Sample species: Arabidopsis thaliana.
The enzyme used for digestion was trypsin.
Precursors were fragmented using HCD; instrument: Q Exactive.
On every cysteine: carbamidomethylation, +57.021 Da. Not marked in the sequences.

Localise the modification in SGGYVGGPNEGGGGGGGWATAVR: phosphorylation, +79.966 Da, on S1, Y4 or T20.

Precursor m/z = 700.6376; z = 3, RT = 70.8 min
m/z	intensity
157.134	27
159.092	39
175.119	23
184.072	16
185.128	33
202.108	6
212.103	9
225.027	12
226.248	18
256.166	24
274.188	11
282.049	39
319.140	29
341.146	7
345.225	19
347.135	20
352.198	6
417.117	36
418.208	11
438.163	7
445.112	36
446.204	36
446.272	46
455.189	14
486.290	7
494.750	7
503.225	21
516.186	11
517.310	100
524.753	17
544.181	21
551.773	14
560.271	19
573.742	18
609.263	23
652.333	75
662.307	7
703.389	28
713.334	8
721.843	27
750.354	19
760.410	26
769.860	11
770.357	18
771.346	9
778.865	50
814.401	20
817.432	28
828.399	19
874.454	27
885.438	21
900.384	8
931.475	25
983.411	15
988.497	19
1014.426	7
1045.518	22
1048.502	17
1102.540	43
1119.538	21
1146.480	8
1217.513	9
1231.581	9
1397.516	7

Modification site S1, peptide S[Phospho]GGYVGGPNEGGGGGGGWATAVR. ion(s): b2+ at 225.027 and b3+ at 282.049 | fits: S1 | does not fit: Y4. Putting the modification on S1 matches y4+ at 446.272, y5+ at 517.310 and y18++ at 778.865; putting it on T20 does not.

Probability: 99%
Labelled peaks:
| m/z | ion |
|---|---|
| 159.092 | immonium W |
| 175.119 | y1+ |
| 184.072 | b3-H3PO4+ |
| 212.103 | internal-PN |
| 225.027 | b2+ |
| 274.188 | y2+ |
| 282.049 | b3+ |
| 341.146 | internal-PNE |
| 345.225 | y3+ |
| 347.135 | b4-H3PO4+ |
| 352.198 | y6++ |
| 417.117 | a4+ |
| 445.112 | b4+ |
| 446.204 | b5-H3PO4+ |
| 446.272 | y4+ |
| 455.189 | internal-PNEGG |
| 494.750 | y11++ |
| 503.225 | b6-H3PO4+ |
| 516.186 | a5+ |
| 517.310 | y5+ |
| 544.181 | b5+ |
| 551.773 | y13++ |
| 703.389 | y6+ |
| 713.334 | y16-NH3++ |
| 721.843 | y16++ |
| 750.354 | y17++ |
| 760.410 | y7+ |
| 769.860 | y18-H2O++ |
| 770.357 | y18-NH3++ |
| 771.346 | b9-H3PO4+ |
| 778.865 | y18++ |
| 817.432 | y8+ |
| 828.399 | y19++ |
| 874.454 | y9+ |
| 900.384 | b10-H3PO4+ |
| 931.475 | y10+ |
| 988.497 | y11+ |
| 1014.426 | b12-H3PO4+ |
| 1045.518 | y12+ |
| 1102.540 | y13+ |
| 1231.581 | y14+ |
| 1397.516 | b17+ |